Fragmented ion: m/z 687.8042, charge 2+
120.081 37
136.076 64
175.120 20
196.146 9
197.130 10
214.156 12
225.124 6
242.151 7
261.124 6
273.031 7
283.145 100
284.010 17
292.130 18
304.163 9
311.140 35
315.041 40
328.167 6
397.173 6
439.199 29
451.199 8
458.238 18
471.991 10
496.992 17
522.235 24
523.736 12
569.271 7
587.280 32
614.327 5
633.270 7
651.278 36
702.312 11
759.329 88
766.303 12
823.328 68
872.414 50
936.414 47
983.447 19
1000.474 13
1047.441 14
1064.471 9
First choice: FYQLGDEAM(ox)ER, almost certain, 99%
Molecular formula: C59H87N15O21S
Monoisotopic mass: 1373.5922 Da
Intensity explained: 83%
Bond coverage: 9 of 10
From protein: Potassium voltage-gated channel subfamily A member 5 (KCNA5, P22460)
Measured neutral mass: 1373.594 Da
Residues the ladder does not order: F1-Y2
Labelled peaks:
- 283.145: a2
- 759.329: y7-CH4SO
- 823.328: y7
- 136.076: imm(Y)
- 872.414: y8-CH4SO
- 936.414: y8
- 120.081: imm(F)
- 651.278: y5
- 311.140: b2
- 587.280: y5-CH4SO
- 439.199: b3
- 522.235: y4
- 175.120: y1
- 292.130: int(YQ)
- 458.238: y4-CH4SO
- 1047.441: y9-NH3
- 1000.474: y9-CH4SO
- 766.303: y6
- 214.156: int(QL-CO)
- 523.736: y9-H2O++
- 702.312: y6-CH4SO
- 1064.471: y9
- 304.163: y2
- 451.199: y3
- 242.151: int(QL)
- 633.270: y5-H2O

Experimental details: Sample organism: Homo sapiens. Protein digestion was performed with trypsin. For these spectra the fragmentation method was HCD.